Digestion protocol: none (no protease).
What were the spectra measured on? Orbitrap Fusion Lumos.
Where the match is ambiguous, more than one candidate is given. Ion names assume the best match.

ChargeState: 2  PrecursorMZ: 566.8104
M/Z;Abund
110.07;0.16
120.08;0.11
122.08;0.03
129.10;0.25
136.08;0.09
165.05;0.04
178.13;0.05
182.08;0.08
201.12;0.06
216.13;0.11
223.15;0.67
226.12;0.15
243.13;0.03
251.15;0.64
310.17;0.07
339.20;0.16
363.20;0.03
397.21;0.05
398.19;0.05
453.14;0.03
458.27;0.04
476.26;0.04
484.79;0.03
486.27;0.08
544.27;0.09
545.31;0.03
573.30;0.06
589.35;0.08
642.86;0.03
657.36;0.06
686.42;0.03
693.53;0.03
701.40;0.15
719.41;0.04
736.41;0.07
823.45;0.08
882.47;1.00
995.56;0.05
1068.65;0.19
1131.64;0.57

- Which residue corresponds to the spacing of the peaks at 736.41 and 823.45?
  The step is 87.04; serine (S) has residue mass 87.03 and matches it.

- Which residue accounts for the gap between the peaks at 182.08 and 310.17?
  The observed gap, 128.09, agrees with the residue mass of lysine (K), 128.09.

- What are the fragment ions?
  m/z 182.08: y(1)+
m/z 310.17: y(2)+
m/z 397.21: y(3)+
m/z 544.27: y(4)+
m/z 657.36: y(5)+
m/z 882.47: y(7)+
m/z 995.56: y(8)+
m/z 251.15: b(2)+
m/z 476.26: b(4)+
m/z 589.35: b(5)+
m/z 736.41: b(6)+
m/z 823.45: b(7)+
m/z 223.15: a(2)+
m/z 216.13: internal-SK
m/z 226.12: internal-PQ
m/z 339.20: internal-LPQ
m/z 363.20: internal-FSK
m/z 486.27: internal-PQIF
m/z 573.30: internal-PQIFS
m/z 701.40: internal-PQIFSK
m/z 110.07: immonium H
m/z 120.08: immonium F
m/z 136.08: immonium Y

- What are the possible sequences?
  HLPQIFSKY
Reliability: 99%